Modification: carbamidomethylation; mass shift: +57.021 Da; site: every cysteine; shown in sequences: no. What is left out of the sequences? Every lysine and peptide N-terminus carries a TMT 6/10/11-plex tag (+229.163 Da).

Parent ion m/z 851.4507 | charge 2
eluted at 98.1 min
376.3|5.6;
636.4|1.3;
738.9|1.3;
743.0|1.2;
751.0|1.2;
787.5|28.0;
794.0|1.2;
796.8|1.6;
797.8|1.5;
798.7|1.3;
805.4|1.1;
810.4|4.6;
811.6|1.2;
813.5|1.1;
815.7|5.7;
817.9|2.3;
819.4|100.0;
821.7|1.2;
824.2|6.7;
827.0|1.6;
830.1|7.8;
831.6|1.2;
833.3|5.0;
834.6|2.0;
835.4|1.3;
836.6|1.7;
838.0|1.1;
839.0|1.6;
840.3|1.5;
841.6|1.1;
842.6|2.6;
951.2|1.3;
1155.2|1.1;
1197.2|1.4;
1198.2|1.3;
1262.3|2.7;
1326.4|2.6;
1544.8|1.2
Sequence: M[+15.9949]GIGM[+15.9949]AEFLDK (90%)
PTMs: oxidation on M1 and oxidation on M5; Backbone bonds with an ion: 1 of 10; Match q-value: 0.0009; Protein's organism: Homo sapiens
Fragment matches: y1 376.3, b10 1326.4

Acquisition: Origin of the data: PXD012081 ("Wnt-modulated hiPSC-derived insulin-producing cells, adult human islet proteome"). The material is from Homo sapiens. Cleaved with trypsin. Instrument: Orbitrap Fusion (fragmentation by CID). Fragment masses are of low resolution, good to about 0.5 m/z.